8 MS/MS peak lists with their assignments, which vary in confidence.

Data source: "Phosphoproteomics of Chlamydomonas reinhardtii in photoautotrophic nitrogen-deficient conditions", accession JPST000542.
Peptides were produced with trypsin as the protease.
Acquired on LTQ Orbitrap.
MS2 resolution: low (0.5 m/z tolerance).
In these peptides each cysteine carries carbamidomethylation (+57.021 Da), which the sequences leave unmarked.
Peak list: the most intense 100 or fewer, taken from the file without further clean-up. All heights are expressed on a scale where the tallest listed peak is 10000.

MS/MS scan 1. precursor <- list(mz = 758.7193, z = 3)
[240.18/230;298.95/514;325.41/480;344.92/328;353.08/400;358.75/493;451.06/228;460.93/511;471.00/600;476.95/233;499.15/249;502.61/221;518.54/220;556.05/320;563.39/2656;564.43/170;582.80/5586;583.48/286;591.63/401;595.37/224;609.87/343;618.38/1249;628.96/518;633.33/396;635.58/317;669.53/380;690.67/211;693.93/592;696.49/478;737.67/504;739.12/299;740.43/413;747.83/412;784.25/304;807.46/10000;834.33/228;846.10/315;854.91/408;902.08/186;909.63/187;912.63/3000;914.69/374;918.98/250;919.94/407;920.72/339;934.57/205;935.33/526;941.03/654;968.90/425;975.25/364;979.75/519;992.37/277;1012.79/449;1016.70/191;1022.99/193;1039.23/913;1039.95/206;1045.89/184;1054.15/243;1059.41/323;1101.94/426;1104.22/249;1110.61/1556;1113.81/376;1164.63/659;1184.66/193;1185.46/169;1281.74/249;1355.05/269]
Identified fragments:
| m/z | ion |
|---|---|
| 240.18 | b3-H3PO4+ |
| 563.39 | y5+ or b6-H3PO4+ |
| 582.80 | y10++ |
| 618.38 | y11++ |
| 628.96 | b13-H3PO4++ |
| 740.43 | b7-H2O+ |
| 807.46 | y15++ or b16-H3PO4++ |
| 912.63 | y17++ |
| 1039.23 | b10+ |
| 1110.61 | b11+ |
| 1164.63 | y10+ |
Rank 1: AVS(ph)LPLPPALAPM(ox)PLM(ox)FGPSR, 90%
Elemental formula: C101H165N24O29PS2
Calculated mass: 2273.1353 Da
Order taken from the database: A1-L4, P5-L10, P12-R21

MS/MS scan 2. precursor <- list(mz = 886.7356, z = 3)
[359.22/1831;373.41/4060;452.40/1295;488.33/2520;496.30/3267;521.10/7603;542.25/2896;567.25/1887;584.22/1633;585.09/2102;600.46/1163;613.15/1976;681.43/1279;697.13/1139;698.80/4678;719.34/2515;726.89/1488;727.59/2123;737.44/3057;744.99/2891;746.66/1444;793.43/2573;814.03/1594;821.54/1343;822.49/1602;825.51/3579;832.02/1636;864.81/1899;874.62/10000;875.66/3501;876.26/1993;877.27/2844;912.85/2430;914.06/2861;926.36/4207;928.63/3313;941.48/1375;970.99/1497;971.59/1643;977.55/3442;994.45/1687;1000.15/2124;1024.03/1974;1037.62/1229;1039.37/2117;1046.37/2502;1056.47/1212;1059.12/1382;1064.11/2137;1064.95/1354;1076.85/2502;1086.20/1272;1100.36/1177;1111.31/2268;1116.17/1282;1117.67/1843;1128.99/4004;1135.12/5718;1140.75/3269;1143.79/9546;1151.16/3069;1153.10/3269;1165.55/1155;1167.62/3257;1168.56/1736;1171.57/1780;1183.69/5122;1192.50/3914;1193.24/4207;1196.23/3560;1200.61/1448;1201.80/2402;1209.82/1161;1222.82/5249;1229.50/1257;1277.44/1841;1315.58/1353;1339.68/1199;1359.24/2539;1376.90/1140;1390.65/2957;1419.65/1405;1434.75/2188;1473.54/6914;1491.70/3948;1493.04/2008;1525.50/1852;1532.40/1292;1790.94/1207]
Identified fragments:
| m/z | ion |
|---|---|
| 373.41 | y3+ |
| 488.33 | y4+ |
| 496.30 | b7+ |
| 521.10 | b14++ |
| 567.25 | b8+ |
| 681.43 | y6-NH3+ |
| 698.80 | y6+ |
| 719.34 | y14++ |
| 737.44 | b18-H2O++ |
| 746.66 | b18++ |
| 821.54 | b20-H2O++ |
| 876.26 | y18-H3PO4++ |
| 928.63 | y8+ |
| 1086.20 | b25++ |
| 1117.67 | y23++ |
| 1143.79 | b26++ |
| 1153.10 | y24++ |
| 1167.62 | y11+ |
| 1168.56 | y11+ 13C |
| 1192.50 | b27++ |
| 1201.80 | y25++ |
| 1222.82 | b15+ |
| 1339.68 | y13+ |
| 1390.65 | b17+ |
| 1491.70 | b18+ |
Rank 1: GGAAPAAAGDASGST(ph)PATPAATEPLDPEK, 55%; alternatively GGAAPAAAGDAS(ph)GSTPATPAATEPLDPEK, 20%; alternatively GGAAPAAAGDASGS(ph)TPATPAATEPLDPEK, 20%
The site of the modification is ambiguous.

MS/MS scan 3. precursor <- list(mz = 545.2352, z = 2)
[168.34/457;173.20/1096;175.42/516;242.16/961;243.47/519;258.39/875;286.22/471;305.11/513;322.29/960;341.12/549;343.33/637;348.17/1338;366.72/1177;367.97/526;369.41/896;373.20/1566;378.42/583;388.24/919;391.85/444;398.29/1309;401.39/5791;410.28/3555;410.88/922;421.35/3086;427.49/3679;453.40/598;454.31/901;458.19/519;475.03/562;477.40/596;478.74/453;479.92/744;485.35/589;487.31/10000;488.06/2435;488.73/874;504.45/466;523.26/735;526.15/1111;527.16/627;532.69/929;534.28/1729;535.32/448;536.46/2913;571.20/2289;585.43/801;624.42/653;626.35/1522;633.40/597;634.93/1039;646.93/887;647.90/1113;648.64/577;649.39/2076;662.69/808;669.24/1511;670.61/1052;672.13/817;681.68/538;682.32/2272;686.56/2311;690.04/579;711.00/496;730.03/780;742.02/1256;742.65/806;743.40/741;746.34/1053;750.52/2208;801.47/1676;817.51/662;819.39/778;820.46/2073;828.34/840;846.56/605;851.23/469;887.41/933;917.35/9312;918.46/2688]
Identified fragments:
| m/z | ion |
|---|---|
| 173.20 | b2+ |
| 242.16 | b3-H3PO4+ |
| 305.11 | y2-NH3+ |
| 322.29 | y2+ |
| 410.28 | y7-H3PO4++ |
| 421.35 | y3+ |
| 458.19 | b5-H3PO4+ |
| 534.28 | y4+ |
| 535.32 | y4+ 13C |
| 536.46 | prec-H2O++ |
| 571.20 | b6-H3PO4+ |
| 649.39 | y5+ |
| 669.24 | b6+ |
| 750.52 | y6+ |
| 817.51 | b8-H3PO4+ |
| 819.39 | y7-H3PO4+ |
| 887.41 | a8+ |
| 917.35 | y7+ |
| 918.46 | y7+ 13C |
Rank 1: TAS(ph)TDLVM(ox)R, 65%; alternatively TAST(ph)DLVM(ox)R, 30%
The site of the modification is ambiguous.

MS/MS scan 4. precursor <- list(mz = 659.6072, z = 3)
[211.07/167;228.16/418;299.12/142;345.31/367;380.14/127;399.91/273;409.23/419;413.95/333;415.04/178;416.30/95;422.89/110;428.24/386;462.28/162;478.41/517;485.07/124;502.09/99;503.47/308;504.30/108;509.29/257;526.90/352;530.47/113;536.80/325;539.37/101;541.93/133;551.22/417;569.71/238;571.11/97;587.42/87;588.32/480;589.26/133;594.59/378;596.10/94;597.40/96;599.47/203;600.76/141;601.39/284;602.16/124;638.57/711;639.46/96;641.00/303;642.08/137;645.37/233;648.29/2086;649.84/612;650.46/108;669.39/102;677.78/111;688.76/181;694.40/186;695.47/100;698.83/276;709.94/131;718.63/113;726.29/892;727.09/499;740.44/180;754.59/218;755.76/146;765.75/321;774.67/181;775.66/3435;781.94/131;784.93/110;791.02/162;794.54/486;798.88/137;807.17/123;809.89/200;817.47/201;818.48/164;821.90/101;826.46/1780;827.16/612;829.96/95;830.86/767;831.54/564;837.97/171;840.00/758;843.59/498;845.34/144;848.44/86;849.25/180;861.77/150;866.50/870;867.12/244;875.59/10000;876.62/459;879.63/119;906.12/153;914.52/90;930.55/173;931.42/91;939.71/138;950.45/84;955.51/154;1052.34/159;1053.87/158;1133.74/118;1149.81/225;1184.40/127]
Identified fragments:
| m/z | ion |
|---|---|
| 228.16 | b2+ |
| 409.23 | y3+ |
| 428.24 | b4+ |
| 536.80 | b9++ |
| 726.29 | y12-H3PO4++ |
| 775.66 | y12++ |
| 826.46 | y14-H3PO4++ |
| 840.00 | y13++ |
| 866.50 | y14-H2O++ |
| 875.59 | y14++ |
Rank 1: VQAEPM(ox)REDSIT(ph)DM(ox)SR, 55%; alternatively VQAEPM(ox)REDS(ph)ITDM(ox)SR, 35%; alternatively VQAEPM(ox)REDSITDM(ox)S(ph)R, 5%
The site of the modification is ambiguous.

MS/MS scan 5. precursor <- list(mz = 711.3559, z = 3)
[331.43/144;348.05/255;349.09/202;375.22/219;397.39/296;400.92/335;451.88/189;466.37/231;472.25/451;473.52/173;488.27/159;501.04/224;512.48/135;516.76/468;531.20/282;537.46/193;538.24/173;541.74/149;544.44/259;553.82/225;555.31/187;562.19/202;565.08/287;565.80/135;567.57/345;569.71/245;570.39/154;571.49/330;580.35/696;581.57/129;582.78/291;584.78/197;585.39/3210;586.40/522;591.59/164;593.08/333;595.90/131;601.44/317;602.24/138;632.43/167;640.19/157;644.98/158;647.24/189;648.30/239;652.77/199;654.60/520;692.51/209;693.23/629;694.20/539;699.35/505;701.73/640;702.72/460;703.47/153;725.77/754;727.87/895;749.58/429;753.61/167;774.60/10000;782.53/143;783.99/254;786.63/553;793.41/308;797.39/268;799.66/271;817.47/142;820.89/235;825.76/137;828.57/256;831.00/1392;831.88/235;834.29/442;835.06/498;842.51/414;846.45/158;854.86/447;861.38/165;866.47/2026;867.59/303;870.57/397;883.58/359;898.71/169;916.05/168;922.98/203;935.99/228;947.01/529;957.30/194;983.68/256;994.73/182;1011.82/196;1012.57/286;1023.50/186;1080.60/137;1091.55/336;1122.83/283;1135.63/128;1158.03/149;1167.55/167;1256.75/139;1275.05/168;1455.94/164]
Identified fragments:
| m/z | ion |
|---|---|
| 472.25 | b5+ |
| 585.39 | b6+ |
| 586.40 | b6+ 13C |
| 692.51 | b15++ |
| 727.87 | b16++ |
| 749.58 | y7+ |
| 774.60 | y16++ |
| 831.00 | y17++ |
| 866.47 | y18++ |
| 922.98 | y19++ |
Rank 1: DTALALPPPPQGPGAAPPAAS(ph)R, 90%
Elemental formula: C91H147N26O31P
Calculated mass: 2131.0463 Da
Order taken from the database: D1-A3, P7-A15, P17-R22

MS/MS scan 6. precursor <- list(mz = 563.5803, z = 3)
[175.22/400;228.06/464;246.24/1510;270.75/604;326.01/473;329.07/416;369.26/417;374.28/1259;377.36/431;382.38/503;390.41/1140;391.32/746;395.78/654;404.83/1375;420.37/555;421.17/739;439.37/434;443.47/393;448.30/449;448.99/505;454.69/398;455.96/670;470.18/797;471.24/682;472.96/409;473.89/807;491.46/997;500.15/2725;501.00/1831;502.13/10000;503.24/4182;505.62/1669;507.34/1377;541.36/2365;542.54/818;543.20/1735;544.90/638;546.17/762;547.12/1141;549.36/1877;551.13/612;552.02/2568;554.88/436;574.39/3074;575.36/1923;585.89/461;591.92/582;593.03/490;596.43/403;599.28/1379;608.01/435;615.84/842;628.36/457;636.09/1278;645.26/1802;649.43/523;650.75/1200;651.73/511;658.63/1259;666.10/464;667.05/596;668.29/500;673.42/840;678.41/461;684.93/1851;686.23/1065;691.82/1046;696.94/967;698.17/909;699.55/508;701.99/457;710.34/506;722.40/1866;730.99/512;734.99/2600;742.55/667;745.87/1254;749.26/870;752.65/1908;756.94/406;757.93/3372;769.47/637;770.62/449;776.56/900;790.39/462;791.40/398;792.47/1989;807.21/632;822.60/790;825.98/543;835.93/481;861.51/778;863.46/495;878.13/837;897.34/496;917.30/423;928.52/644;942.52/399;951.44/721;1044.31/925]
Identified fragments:
| m/z | ion |
|---|---|
| 175.22 | y1+ |
| 246.24 | y2+ |
| 374.28 | y3+ |
| 404.83 | b9-H2O++ |
| 473.89 | b11-H3PO4++ |
| 544.90 | b13-H3PO4++ |
| 549.36 | b12-H2O++ or b6-H2O+ |
| 574.39 | y5+ |
| 628.36 | y6-NH3+ |
| 645.26 | y6+ |
| 658.63 | b14++ |
| 673.42 | b15-H3PO4++ or y14-H2O++ |
| 722.40 | b15++ |
| 752.65 | y16-H3PO4++ |
| 757.93 | b16++ |
| 792.47 | y7+ |
| 863.46 | y8+ |
| 897.34 | b10+ |
Rank 1: SS(ph)APGSTSAAFAAEQAR, 40%; alternatively S(ph)SAPGSTSAAFAAEQAR, 30%; alternatively SSAPGS(ph)TSAAFAAEQAR, 15%; alternatively SSAPGSTS(ph)AAFAAEQAR, 10%
The site of the modification is ambiguous.

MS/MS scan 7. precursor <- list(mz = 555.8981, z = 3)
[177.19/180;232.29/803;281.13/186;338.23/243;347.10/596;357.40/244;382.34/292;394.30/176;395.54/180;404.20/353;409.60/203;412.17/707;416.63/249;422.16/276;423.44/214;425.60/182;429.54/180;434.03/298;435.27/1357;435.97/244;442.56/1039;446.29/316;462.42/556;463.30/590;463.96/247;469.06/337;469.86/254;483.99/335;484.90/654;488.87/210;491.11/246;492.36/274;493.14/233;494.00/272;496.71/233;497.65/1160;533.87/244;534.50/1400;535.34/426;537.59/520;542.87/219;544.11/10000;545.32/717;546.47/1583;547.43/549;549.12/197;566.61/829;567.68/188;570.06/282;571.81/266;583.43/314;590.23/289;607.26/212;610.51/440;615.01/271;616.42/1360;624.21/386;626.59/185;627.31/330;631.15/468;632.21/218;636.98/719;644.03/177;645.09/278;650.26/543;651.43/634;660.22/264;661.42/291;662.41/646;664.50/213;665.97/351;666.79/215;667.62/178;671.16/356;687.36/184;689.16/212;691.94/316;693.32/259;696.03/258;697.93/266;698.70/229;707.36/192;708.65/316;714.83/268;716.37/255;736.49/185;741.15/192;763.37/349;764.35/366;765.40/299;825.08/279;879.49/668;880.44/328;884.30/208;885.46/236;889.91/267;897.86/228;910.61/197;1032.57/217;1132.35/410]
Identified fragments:
| m/z | ion |
|---|---|
| 232.29 | b4++ |
| 338.23 | y2+ |
| 435.27 | y3+ |
| 463.30 | b4+ |
| 534.50 | y4+ |
| 535.34 | y4+ 13C |
| 566.61 | b10++ |
| 616.42 | b11++ |
| 662.41 | y5+ |
| 1132.35 | b10+ |
Rank 1: M(ox)SEVGSES(ph)TQVPYR, 65%; alternatively M(ox)SEVGSEST(ph)QVPYR, 20%
The site of the modification is ambiguous.

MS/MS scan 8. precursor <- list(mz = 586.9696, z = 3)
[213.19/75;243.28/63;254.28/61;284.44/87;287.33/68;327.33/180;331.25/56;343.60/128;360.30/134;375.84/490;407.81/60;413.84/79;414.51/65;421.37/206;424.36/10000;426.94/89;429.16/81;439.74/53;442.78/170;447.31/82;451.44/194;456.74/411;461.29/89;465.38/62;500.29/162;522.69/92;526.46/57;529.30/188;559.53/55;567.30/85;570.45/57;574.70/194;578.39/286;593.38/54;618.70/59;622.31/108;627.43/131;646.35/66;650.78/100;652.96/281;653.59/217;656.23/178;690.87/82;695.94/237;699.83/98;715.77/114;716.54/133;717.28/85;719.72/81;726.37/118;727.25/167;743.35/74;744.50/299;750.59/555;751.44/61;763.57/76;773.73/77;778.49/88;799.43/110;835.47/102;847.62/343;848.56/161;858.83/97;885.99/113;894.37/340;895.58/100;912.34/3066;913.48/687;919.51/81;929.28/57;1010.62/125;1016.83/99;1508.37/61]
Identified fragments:
| m/z | ion |
|---|---|
| 375.84 | y8++ |
| 421.37 | b8++ |
| 424.36 | y9++ |
| 578.39 | y13-H3PO4++ |
| 653.59 | y7+ |
| 750.59 | y8+ |
| 751.44 | y8+ 13C |
| 847.62 | y9+ |
| 848.56 | y9+ 13C |
| 912.34 | b9+ |
| 913.48 | b9+ 13C |
Rank 1: LPTPPS(ph)APAPPPAAAAPR, 65%; alternatively LPT(ph)PPSAPAPPPAAAAPR, 25%
The site of the modification is ambiguous.